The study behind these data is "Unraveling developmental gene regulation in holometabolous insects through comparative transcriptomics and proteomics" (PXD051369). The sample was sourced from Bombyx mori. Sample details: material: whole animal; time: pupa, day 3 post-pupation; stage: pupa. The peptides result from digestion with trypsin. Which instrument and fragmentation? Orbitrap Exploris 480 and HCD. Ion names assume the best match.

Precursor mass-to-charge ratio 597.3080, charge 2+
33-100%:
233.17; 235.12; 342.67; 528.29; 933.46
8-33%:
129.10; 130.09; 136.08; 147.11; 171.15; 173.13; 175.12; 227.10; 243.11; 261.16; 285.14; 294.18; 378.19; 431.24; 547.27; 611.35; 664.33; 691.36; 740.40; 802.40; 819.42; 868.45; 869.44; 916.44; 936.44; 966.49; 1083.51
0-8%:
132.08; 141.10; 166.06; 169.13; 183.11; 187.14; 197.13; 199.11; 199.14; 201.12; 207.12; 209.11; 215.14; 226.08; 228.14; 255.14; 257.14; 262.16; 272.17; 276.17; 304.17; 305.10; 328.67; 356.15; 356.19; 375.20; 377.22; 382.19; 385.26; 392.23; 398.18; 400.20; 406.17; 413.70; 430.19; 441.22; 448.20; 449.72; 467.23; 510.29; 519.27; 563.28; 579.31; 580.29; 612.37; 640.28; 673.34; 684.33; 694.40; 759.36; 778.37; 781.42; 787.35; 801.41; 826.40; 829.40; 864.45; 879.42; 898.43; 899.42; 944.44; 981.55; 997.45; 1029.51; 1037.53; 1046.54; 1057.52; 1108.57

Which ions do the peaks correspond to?
| m/z | ion |
|---|---|
| 147.11 | y1 +K |
| 294.18 | y2 +F |
| 431.24 | y3 +H |
| 528.29 | y4 +P |
| 691.36 | y5 +Y |
| 819.42 | y6 +Q |
| 933.46 | y7 +N |
| 467.23 | y7++ |
| 1046.54 | y8 +L |
| 261.16 | b2 +FL |
| 375.20 | b3 +N |
| 129.10 | y1-H2O |
| 130.09 | y1-NH3 |
| 276.17 | y2-H2O |
| 802.40 | y6-NH3 |
| 916.44 | y7-NH3 |
| 233.17 | a2 |
| 356.19 | int LNQ |
| 382.19 | int PHF |
| 398.18 | int YPH |
| 406.17 | int NQY |
| 136.08 | imm Y |

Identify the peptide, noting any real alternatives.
{"FLNQYPHFK": "very strong, 99%"}

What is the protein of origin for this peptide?
Juvenile hormone epoxide hydrolase (JHEH, Q6U6J0), residues 114 to 122 (shared; other genes: 1).